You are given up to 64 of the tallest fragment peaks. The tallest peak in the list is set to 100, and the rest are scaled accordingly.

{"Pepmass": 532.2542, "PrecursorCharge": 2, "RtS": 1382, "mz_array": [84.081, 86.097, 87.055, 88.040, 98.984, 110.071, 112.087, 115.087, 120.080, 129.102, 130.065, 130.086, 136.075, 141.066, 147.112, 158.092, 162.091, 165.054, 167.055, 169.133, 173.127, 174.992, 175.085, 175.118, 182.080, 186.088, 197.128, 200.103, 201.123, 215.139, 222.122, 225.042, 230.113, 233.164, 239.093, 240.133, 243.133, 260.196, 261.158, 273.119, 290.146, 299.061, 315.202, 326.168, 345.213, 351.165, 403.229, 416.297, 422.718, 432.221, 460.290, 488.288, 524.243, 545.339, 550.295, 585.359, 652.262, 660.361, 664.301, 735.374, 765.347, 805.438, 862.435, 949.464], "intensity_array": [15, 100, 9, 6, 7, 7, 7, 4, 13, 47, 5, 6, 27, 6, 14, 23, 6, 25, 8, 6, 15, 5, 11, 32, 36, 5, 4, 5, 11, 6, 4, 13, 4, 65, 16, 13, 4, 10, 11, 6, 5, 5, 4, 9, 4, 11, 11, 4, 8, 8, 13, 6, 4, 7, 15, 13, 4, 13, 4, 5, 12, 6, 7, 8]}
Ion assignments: 182.080: y(1) +Y, 201.123: b(2) +LS, 524.243: b(5) +EGH, 664.301: b(7)-H2O, 765.347: b(8)-H2O, 173.127: a(2), 86.097: Imm-L/I, 110.071: Imm-H, 136.075: Imm-Y
Candidates, best first:
1. LSEGHSATVY (90%)
Elemental formula: C46H70N12O17
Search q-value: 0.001
Protein match: Uncharacterized protein (NITMOv2_0599, A0A0K2G7X9)
Protein's organism: Nitrospira moscoviensis
Observed mass: 1062.494 Da
Stretches of unproven order: L1-S2, E3-H5, S6-V9

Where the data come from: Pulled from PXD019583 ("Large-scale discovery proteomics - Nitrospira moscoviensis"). The sample originates from Nitrospira moscoviensis. Sample conditions: run type: fraction series; strain: M-1; genome: NZ_CP011801.1; material: cells; medium: NOB mineral salts medium with nitrite; setting: membrane bioreactor, steady state; extract: soluble protein fraction, high pH reversed-phase fractionated; fraction: high pH fraction 2. Proteins were cut into peptides with trypsin. The instrument used was Q Exactive.